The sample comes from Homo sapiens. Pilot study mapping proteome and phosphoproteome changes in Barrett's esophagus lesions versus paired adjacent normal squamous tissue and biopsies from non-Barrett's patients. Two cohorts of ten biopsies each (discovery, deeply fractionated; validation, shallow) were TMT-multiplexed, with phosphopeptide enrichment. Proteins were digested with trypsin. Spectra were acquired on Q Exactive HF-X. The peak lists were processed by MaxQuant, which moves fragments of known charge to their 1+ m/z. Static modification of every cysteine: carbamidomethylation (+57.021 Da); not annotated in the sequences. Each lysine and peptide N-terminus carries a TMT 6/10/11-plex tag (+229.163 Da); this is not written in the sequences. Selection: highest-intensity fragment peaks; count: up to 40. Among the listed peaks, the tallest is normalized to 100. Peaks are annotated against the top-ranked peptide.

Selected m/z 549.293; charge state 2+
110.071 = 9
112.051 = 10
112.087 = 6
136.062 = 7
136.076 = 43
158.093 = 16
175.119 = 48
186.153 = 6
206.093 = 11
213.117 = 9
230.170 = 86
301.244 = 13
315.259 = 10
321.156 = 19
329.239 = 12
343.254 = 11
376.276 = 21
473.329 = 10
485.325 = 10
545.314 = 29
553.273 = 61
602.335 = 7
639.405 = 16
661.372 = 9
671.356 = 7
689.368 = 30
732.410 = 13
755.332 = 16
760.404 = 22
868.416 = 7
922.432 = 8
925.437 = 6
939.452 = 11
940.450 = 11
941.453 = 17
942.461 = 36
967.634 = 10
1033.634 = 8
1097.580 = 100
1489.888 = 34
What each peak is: 112.087 -> immonium R-NH3, 136.076 -> immonium Y, 158.093 -> y1-NH3+, 175.119 -> y1+, 230.170 -> cleaved tag, 315.259 -> a1+, 321.156 -> y2-NH3+, 343.254 -> b1+, 545.314 -> b3+, 553.273 -> y5+, 602.335 -> b4+, 661.372 -> a5+, 671.356 -> b5-H2O+, 689.368 -> b5+, 732.410 -> a6+, 755.332 -> y7+, 760.404 -> b6+, 1097.580 -> precursor+
Peptide call: LSDGSAYR
ID confidence: 99%
PTMs: only the fixed ones; Molecular formula: C44[13C]4H77N12[15N]O16; Intensity explained: 66%; Bond coverage: 6 of 7; Protein match: COMM domain-containing protein 5 (COMMD5, Q9GZQ3); Protein positions: 182-189; Precursor neutral mass: 1096.571 Da; Residues the ladder does not order: S2-D3